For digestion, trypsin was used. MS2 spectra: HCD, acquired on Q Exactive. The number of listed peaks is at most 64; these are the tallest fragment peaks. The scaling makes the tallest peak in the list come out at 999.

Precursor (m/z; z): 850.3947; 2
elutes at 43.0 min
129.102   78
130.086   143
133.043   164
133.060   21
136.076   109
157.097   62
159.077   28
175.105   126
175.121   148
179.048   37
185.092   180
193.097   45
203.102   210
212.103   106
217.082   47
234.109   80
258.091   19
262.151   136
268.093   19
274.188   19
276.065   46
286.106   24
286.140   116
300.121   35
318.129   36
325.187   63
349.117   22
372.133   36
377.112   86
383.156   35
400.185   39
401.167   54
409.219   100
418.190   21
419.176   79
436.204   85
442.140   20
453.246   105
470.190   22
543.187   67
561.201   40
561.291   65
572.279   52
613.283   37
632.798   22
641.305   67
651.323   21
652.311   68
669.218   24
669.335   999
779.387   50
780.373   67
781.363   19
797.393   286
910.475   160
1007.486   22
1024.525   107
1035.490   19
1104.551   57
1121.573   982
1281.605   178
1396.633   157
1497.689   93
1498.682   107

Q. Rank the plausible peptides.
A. TTTDC(+57.02)PNLQPYFSR (confidence 99%)

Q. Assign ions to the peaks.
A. 133.043 [immonium C(cam)]; 136.076 [immonium Y]; 175.105 [a2]; 175.121 [y1]; 185.092 [b2-H2O]; 203.102 [b2]; 212.103 [int. PN]; 217.082 [int. TD]; 258.091 [int. C(+57.02)P]; 262.151 [y2]; 276.065 [int. DC(+57.02)]; 286.140 [b3-H2O]; 300.121 [int. TTD-H2O]; 318.129 [int. TTD]; 325.187 [int. PNL]; 372.133 [int. C(+57.02)PN]; 377.112 [int. TDC(+57.02)]; 401.167 [b4-H2O]; 409.219 [y3]; 419.176 [b4]; 453.246 [int. PNLQ]; 561.201 [b5-H2O]; 561.291 [y9²⁺]; 572.279 [y4]; 632.798 [y10-NH3²⁺]; 641.305 [y10²⁺]; 651.323 [y5-H2O]; 652.311 [y5-NH3]; 669.335 [y5]; 779.387 [y6-H2O]; 780.373 [y6-NH3]; 797.393 [y6]; 910.475 [y7]; 1007.486 [y8-NH3]; 1024.525 [y8]; 1104.551 [y9-NH3]; 1121.573 [y9]; 1281.605 [y10]; 1396.633 [y11]; 1497.689 [y12]; 1498.682 [y12 iso1]

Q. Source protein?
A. Gamma-crystallin C (CRYGC, P07315), residues 19 to 32.

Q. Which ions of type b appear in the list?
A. b2 and b4.